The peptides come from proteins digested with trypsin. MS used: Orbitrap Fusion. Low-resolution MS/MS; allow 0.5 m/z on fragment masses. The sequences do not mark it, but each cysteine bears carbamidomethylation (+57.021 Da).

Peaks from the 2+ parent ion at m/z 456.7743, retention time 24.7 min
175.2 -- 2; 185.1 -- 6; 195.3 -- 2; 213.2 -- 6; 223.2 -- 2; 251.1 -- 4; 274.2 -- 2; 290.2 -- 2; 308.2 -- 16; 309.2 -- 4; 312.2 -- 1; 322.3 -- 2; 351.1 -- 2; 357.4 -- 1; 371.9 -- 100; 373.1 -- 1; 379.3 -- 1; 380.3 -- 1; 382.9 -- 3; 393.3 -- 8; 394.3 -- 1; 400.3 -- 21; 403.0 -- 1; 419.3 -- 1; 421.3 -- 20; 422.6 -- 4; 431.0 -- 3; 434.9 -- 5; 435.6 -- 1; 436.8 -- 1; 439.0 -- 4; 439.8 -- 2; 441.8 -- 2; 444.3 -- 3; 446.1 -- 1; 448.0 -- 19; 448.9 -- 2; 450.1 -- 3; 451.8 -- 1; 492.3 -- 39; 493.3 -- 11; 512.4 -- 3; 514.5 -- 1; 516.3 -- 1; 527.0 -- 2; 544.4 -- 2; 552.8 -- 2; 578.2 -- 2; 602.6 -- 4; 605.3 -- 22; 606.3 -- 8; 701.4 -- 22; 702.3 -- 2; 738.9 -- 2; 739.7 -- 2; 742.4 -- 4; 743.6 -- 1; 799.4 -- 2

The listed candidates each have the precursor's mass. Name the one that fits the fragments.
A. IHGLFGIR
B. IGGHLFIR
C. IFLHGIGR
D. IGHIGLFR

D, that is, IGHIGLFR. Count the b and y ions that match: 9 for A, 7 for B, 4 for C and 12 for D.

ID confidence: very high
Peak assignments:
- y6^2, 371.9
- y4, 492.3
- y5, 605.3
- y7^2, 400.3
- b4, 421.3
- parent-H2O^2, 448.0
- b3, 308.2
- y4 13C, 493.3
- a4, 393.3
- y5 13C, 606.3
- y6, 742.4
- y2, 322.3
- y1, 175.2
- y6 13C, 743.6